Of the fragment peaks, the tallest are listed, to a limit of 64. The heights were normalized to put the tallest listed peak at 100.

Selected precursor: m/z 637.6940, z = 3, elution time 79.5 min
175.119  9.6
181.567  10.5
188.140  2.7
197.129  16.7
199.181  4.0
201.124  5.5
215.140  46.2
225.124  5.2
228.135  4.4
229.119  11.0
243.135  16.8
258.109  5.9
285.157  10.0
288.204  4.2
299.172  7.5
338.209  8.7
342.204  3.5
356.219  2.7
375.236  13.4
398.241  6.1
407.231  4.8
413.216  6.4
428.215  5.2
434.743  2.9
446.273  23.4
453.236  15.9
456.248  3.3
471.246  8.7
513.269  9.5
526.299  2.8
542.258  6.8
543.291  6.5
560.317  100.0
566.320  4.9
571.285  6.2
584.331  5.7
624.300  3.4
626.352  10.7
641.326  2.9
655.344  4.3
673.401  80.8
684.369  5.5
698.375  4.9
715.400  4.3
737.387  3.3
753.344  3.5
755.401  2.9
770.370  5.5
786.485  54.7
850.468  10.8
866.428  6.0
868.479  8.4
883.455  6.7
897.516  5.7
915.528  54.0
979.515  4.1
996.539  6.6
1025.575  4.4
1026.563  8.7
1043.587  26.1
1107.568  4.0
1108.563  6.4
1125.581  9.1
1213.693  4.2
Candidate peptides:
* EILDLNK[Acetyl]QELINASIR (prob. 99%)
Calculated mass: 1910.0473 Da
Error: +6.7 ppm
Share of listed intensity explained: 86%
Cleavages seen: 14 of 15
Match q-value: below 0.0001
Species: Saccharomyces cerevisiae
Observed mass: 1910.060 Da
Stretches of unproven order: E1-I2
Fragment annotation:
175.119  9.6 y1+
181.567  10.5 n/a
188.140  2.7 n/a
197.129  16.7 n/a
199.181  4.0 n/a
201.124  5.5 SI internal
215.140  46.2 a2+
225.124  5.2 b2-H2O+
228.135  4.4 LN internal
229.119  11.0 LD internal
243.135  16.8 b2+
258.109  5.9 QE internal
285.157  10.0 NK[Acetyl] internal
288.204  4.2 y2+
299.172  7.5 K[Acetyl]Q internal
338.209  8.7 b3-H2O+
342.204  3.5 ILD internal
356.219  2.7 b3+
375.236  13.4 y3+
398.241  6.1 LNK[Acetyl] internal
407.231  4.8 n/a
413.216  6.4 NK[Acetyl]Q internal
428.215  5.2 K[Acetyl]QE internal
434.743  2.9 b7++
446.273  23.4 y4+
453.236  15.9 b4-H2O+
456.248  3.3 LDLN internal
471.246  8.7 b4+
513.269  9.5 DLNK[Acetyl] internal
526.299  2.8 LNK[Acetyl]Q internal
542.258  6.8 NK[Acetyl]QE internal
543.291  6.5 y5-NH3+
560.317  100.0 y5+
566.320  4.9 b5-H2O+
571.285  6.2 n/a
584.331  5.7 b5+
624.300  3.4 n/a
626.352  10.7 n/a
641.326  2.9 n/a
655.344  4.3 n/a
673.401  80.8 y6+
684.369  5.5 n/a
698.375  4.9 b6+
715.400  4.3 n/a
737.387  3.3 n/a
753.344  3.5 n/a
755.401  2.9 n/a
770.370  5.5 n/a
786.485  54.7 y7+
850.468  10.8 b7-H2O+
866.428  6.0 n/a
868.479  8.4 b7+
883.455  6.7 n/a
897.516  5.7 y8-H2O+
915.528  54.0 y8+
979.515  4.1 b8-NH3+
996.539  6.6 b8+
1025.575  4.4 y9-H2O+
1026.563  8.7 y9-NH3+
1043.587  26.1 y9+
1107.568  4.0 b9-H2O+
1108.563  6.4 b9-NH3+
1125.581  9.1 b9+
1213.693  4.2 y10+

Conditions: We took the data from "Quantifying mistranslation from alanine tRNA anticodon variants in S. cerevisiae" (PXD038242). Taxonomy: Saccharomyces cerevisiae. The sample: material: cells; medium: medium lacking leucine and uracil. Cleaved with trypsin. Instrument: Orbitrap Eclipse, HCD.